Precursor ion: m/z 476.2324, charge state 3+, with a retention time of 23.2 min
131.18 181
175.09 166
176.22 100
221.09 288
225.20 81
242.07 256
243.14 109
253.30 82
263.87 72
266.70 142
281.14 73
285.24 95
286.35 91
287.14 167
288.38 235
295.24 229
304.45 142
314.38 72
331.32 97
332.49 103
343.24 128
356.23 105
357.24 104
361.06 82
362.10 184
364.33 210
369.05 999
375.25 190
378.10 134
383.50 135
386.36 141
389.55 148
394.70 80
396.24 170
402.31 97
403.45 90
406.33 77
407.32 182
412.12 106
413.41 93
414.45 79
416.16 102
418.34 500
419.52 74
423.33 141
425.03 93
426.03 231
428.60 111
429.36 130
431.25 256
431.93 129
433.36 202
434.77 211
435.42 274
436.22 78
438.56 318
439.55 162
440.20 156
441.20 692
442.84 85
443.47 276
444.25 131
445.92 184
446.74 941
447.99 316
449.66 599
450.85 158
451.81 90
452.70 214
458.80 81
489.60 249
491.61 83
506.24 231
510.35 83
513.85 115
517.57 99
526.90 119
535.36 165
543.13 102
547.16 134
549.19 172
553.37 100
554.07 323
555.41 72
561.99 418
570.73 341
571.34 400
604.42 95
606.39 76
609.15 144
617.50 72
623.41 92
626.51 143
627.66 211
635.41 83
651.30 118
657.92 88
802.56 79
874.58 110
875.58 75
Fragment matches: 175.09 = y1, 287.14 = b2, 364.33 = y6^2+, 375.25 = y3, 416.16 = b3, 418.34 = b10^3+, 506.24 = y8^2+, 526.90 = b8^2+, 553.37 = b4, 570.73 = y9^2+, 874.58 = y7, 875.58 = y7 M+1
Top candidate: [Carbamidomethyl]-TQEHFTHNTVR (confidence 0.65)
Neutral mass: 1425.675 Da

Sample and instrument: The sample derives from Homo sapiens. Sample conditions: strain: 38HK (HPV38 E6/E7-transformed keratinocytes); material: nuclear protein extract; extract: tandem affinity purification (IgG then calmodulin). Peptides were generated by digestion with trypsin. The peptide ions were fragmented by CID; the mass spectrometer was LTQ Orbitrap Elite. The fragment scans are low resolution (about ±0.5 m/z).